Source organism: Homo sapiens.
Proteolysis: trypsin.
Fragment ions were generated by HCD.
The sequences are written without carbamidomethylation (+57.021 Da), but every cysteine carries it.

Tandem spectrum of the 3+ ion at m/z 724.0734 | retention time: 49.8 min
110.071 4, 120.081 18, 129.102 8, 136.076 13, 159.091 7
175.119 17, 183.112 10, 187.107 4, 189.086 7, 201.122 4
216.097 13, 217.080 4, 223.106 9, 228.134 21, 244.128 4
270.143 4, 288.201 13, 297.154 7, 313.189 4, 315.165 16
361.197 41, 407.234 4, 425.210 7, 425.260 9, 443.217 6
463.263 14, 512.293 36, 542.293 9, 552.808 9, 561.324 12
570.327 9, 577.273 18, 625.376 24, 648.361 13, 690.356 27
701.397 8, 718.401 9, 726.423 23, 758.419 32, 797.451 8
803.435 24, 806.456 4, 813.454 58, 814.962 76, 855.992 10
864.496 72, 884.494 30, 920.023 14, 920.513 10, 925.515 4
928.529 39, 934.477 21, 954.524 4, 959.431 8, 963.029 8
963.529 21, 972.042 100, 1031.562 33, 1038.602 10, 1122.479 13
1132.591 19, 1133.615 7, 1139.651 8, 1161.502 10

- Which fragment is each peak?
  y1 +R at 175.12, y2 +L at 288.20, y3 +H at 425.26, y4 +S at 512.29, y5 +L at 625.38, y5++ at 313.19, y6 +T at 726.42, y7 +S at 813.45, y7++ at 407.23, y8 +A at 884.49, y9 +F at 1031.56, y12++ +RLT at 701.40, y13++ +N at 758.42, y14++ +L at 814.96, y15++ +V at 864.50, y16++ +Q at 928.53, y17++ +S at 972.04, y17+++ at 648.36, b3 +AGV at 228.13, b4 +S at 315.17, b6 +QV at 542.29, b9 +LNR at 925.52, b9++ at 463.26, b10 +L at 1038.60, b11 +T at 1139.65, b11++ at 570.33, y14-NH3++ at 806.46, y15-NH3++ at 855.99, y17-H2O++ at 963.03, y17-NH3++ at 963.53, b4-H2O at 297.15, b5-H2O at 425.21, b11-H2O++ at 561.32, p-NH3+++ at 718.40, int. LS-H2O at 183.11, int. VS at 187.11, int. ST at 189.09, int. LS at 201.12, int. SQ at 216.10, int. GVS at 244.13, imm(H) at 110.07, imm(F) at 120.08

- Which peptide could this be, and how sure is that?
  AGVSQVLNRLTFASTLSHLR 99%